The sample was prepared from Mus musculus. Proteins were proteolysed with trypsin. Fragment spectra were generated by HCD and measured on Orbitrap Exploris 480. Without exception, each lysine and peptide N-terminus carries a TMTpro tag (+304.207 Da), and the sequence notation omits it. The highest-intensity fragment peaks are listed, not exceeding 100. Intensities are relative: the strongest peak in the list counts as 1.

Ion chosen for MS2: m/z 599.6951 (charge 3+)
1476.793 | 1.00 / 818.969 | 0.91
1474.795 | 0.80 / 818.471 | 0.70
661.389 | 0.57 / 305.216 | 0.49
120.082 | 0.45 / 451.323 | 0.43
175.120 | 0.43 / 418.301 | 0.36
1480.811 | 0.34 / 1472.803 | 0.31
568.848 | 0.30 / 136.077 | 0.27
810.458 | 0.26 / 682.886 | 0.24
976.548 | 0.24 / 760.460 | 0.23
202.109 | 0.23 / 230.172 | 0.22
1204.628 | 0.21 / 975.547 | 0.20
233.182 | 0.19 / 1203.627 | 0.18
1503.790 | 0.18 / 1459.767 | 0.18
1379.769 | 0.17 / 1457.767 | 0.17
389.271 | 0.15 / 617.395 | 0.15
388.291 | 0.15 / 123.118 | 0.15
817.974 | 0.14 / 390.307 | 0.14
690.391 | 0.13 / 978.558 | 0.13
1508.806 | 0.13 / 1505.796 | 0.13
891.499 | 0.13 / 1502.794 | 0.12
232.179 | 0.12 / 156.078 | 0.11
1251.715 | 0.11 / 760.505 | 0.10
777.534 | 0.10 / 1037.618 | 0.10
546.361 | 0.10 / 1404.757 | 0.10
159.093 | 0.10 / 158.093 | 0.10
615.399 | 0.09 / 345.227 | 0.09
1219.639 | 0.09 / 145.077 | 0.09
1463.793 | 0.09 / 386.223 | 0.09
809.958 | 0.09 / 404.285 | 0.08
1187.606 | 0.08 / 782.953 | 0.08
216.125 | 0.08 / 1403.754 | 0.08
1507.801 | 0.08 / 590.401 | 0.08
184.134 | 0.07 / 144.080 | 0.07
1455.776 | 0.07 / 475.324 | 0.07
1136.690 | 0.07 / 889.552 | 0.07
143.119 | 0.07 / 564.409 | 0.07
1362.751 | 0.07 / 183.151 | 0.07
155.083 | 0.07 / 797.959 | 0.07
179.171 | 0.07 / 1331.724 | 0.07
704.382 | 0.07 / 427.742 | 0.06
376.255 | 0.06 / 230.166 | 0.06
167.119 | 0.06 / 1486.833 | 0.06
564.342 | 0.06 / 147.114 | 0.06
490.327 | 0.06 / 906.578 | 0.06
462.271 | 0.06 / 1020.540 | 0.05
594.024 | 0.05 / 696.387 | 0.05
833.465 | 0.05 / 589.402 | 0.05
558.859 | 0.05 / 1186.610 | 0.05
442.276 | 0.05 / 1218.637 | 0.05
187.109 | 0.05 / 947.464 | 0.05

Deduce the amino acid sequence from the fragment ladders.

The precursor sits at m/z 599.6951 with charge 3+, so the neutral mass is 1796.063 Da.

The y series goes from the C-terminus, and its starting value is water plus a proton (19.018):
y1 451.323: +432.305 = K(+304.21)
y ion 777.534: +326.211 = a gap that this step does not resolve
y ion 906.578: +129.044 = E
y ion 1037.618: +131.040 = M
y ion 1136.690: +99.072 = V
y ion 1251.715: +115.025 = D
y ion 1379.769: +128.054 = Q
Interval from the last y ion to the full peptide (MH+): 417.30 = L/I with the terminal +304.21

b ladder (N-terminus first), start = proton (1.007):
b1 418.301: +417.294 = L/I with the terminal +304.21
b2 546.361: +128.060 = Q
b3 661.389: +115.028 = D
b4 760.460: +99.071 = V
b5 891.499: +131.039 = M
b6 1020.540: +129.041 = E

These steps get as far as LQDVME(326.211 Da)K, leaving the gaps open. L is written for L/I.

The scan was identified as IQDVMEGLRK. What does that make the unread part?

The gap of 326.211 is GLR, calculated 326.207.
The whole peptide comes to 1796.048 Da, against 1796.063 measured.

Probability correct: 0.99
Fragment matches:
whole tag	305.216
y4 2+	389.271
a1	390.307
b1	418.301
y1	451.323
b2	546.361
y7 2+	568.848
y2-NH3	590.401
p-NH3 3+	594.024
b3	661.389
y9 2+	690.391
b4	760.460
y4-NH3	760.505
y4	777.534
y5-NH3	889.552
b5	891.499
y5	906.578
b6	1020.540
y6	1037.618
y7	1136.690
y8	1251.715
y9-NH3	1362.751
y9	1379.769